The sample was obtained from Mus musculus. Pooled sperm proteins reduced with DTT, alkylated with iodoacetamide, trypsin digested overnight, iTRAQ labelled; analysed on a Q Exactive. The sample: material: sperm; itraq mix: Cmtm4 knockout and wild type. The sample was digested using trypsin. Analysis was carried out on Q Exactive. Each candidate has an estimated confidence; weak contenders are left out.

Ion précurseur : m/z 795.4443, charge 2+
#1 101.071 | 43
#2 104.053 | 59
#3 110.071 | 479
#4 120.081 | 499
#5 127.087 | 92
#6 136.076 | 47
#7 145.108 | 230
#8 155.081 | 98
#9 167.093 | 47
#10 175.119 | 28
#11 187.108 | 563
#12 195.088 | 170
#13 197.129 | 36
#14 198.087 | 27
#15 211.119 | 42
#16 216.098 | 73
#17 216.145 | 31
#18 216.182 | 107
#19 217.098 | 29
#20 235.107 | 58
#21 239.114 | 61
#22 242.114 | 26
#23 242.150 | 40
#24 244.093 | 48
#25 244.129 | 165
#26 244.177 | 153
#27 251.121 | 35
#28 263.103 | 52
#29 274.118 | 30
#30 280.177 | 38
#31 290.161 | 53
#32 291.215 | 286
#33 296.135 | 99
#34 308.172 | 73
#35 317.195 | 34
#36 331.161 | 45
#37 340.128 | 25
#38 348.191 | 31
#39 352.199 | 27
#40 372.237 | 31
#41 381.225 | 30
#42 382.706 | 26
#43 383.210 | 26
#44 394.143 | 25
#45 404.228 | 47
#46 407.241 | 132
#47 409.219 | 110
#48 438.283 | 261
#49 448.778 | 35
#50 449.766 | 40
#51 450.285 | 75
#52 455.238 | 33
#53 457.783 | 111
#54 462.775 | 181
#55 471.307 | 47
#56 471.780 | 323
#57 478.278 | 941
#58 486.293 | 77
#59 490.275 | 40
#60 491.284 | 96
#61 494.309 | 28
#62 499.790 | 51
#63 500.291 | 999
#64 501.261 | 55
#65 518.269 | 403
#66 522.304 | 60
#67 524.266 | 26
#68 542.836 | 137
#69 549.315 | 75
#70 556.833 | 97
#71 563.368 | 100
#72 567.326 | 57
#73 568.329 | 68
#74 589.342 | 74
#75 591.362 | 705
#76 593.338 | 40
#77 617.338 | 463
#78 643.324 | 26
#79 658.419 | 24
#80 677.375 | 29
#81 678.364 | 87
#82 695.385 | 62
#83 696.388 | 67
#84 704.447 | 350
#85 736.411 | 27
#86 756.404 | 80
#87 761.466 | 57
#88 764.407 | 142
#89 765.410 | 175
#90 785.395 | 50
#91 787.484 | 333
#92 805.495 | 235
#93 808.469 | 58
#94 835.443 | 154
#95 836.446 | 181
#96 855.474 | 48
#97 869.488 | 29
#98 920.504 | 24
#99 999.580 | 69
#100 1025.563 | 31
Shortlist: {"[+144.1021]-VYAILTHGIFSGPA": 0.99}
Elemental formula: C73[13C]3H116N17[15N]O19
Theoretical neutral mass: 1588.8735 Da
Precursor error: +0.3 ppm
Share of listed intensity explained: 63%
Bond coverage: 12 of 13
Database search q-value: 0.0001
Observed mass: 1588.874 Da
Termini: one end was not made by the enzyme
Order not shown by the fragments: P13-A14
Peak assignments: 110.071 imm. H; 120.081 imm. F; 127.087 internal-GP-CO; 136.076 imm. Y; 145.108 cleaved tag; 155.081 internal-GP; 167.093 internal-HG-CO; 187.108 y2; 195.088 internal-HG; 211.119 internal-TH-CO; 216.182 a1; 235.107 internal-YA; 239.114 internal-TH; 242.114 internal-SGP; 244.129 y3; 244.177 b1; 296.135 internal-THG; 308.172 internal-HGI; 331.161 y4; 348.191 internal-YAI; 352.199 internal-LTH; 407.241 b2; 409.219 internal-LTHG; 450.285 a3; 455.238 internal-HGIF; 462.775 b7-H2O++; 471.780 b7++; 478.278 b3; 491.284 b8-H2O++; 500.291 b8++; 556.833 b9++; 563.368 a4; 591.362 b4; 704.447 b5; 785.395 y8; 787.484 b6-H2O; 805.495 b6; 999.580 b8